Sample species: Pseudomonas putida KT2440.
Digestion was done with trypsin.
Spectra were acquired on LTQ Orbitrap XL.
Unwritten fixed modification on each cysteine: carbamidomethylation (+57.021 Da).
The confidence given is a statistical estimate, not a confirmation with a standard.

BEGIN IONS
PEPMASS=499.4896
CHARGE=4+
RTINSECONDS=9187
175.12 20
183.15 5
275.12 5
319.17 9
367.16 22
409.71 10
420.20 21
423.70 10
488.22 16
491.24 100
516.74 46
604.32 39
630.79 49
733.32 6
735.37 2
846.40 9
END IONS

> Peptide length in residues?
It has 17 residues.

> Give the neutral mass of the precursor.
Evaluating 4 × (m/z − 1.00728) gives 1993.929 Da.

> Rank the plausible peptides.
HHAHSYIEGIDMLANMR
Match probability: 99%

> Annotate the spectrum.
175.12 y1, 275.12 b2, 367.16 b6^2+, 420.20 y3, 423.70 b7^2+, 488.22 b8^2+, 491.24 y4, 516.74 b9^2+, 604.32 y5, 630.79 b11^2+, 733.32 b6, 735.37 y6, 846.40 b7

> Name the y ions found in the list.
y1, y3, y4, y5 and y6.

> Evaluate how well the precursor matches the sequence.
Calc. m/z 499.4885, error +2.1 ppm.

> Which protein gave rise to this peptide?
Glutamate-pyruvate aminotransferase AlaA (alaA, Q88LQ7), residues 258 to 274.

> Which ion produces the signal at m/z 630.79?
The ion at m/z 630.79 is b11^2+, corresponding to the first 11 residues (HHAHSYIEGID), charge 2+.